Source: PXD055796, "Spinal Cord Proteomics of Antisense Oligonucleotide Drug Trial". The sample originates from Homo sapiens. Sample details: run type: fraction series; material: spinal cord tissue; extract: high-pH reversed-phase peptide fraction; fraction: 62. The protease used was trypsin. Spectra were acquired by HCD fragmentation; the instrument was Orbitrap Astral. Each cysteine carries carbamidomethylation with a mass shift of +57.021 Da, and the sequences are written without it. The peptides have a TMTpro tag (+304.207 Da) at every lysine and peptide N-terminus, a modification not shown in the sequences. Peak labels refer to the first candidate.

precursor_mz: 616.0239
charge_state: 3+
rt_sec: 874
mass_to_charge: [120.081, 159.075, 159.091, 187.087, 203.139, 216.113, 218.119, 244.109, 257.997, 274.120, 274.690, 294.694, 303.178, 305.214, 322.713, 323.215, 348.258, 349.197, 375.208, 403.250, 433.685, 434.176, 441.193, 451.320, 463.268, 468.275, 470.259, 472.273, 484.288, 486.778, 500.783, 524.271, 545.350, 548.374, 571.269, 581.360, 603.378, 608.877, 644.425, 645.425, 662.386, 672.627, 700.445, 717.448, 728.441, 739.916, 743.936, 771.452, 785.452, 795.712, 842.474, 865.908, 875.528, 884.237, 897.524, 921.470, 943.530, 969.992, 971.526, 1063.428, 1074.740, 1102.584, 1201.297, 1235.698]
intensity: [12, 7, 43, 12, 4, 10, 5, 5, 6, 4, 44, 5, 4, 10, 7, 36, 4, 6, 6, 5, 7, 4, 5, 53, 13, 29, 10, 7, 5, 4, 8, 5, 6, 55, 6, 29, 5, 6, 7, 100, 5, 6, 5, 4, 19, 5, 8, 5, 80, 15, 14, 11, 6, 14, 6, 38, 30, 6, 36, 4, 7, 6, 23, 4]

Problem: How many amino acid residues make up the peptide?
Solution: Its length is 10 residues.

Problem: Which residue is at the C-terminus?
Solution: K (lysine).

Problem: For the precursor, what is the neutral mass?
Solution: By the relation M = (m/z − 1.00728) × 3, M is 1845.050 Da.

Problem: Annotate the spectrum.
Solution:
451.320  y1 +K
548.374  y2 +P
274.690  y2++
645.425  y3 +P
323.215  y3++
875.528  y5 +MV
468.275  b1 +Y
581.360  b2 +L
728.441  b3 +F
785.452  b4 +G
971.526  b5 +W
1102.584  b6 +M
700.445  a3
943.530  a5
216.113  int(GW-CO)
244.109  int(GW)
120.081  imm. F
159.091  imm. W
305.214  tag ion

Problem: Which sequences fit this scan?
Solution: YLFGWMVPPK (secure, 99%)

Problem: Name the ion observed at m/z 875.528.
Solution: The signal at m/z 875.528 corresponds to y5, namely the last 5 residues (MVPPK), charge 1+.